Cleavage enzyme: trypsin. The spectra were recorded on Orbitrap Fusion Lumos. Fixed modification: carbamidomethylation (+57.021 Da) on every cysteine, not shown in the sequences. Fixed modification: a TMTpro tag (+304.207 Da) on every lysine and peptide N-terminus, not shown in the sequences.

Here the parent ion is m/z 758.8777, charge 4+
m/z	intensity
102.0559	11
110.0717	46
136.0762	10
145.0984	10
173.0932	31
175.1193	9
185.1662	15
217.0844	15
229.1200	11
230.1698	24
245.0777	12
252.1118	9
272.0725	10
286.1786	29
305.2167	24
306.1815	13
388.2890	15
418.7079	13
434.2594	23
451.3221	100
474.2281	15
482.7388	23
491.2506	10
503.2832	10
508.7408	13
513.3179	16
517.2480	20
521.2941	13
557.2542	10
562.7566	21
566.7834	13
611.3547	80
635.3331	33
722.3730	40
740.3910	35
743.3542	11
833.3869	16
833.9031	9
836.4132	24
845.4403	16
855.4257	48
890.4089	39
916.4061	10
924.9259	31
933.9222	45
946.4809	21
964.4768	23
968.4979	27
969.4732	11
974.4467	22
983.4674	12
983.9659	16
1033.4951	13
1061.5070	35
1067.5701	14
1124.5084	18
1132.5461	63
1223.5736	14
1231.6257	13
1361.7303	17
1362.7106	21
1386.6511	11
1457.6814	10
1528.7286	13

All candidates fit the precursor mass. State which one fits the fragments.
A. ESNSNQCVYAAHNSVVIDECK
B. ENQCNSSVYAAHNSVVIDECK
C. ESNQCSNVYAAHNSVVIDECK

A, which is ESNSNQCVYAAHNSVVIDECK.

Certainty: 99%
Fragment annotation: 102.0559: imm E | 110.0717: imm H | 136.0762: imm Y | 217.0844: DE-CO internal | 229.1200: ID internal | 245.0777: DE internal | 252.1118: HN internal | 286.1786: SVV internal | 305.2167: cleaved tag | 306.1815: y2^2 | 434.2594: b1 | 451.3221: y1 | 503.2832: b2-H2O | 521.2941: b2 | 611.3547: y2 | 635.3331: b3 | 722.3730: b4 | 740.3910: y3 | 833.3869: b12^2 | 836.4132: b5 | 855.4257: y4 | 890.4089: b13^2 | 924.9259: b14-H2O^2 | 933.9222: b14^2 | 946.4809: y14-NH3^2 | 964.4768: b6 | 968.4979: y5 | 974.4467: b15-H2O^2 | 983.4674: b15^2 | 983.9659: b15^2 M+1 | 1067.5701: y6 | 1124.5084: b7 | 1223.5736: b8 | 1386.6511: b9 | 1457.6814: b10 | 1528.7286: b11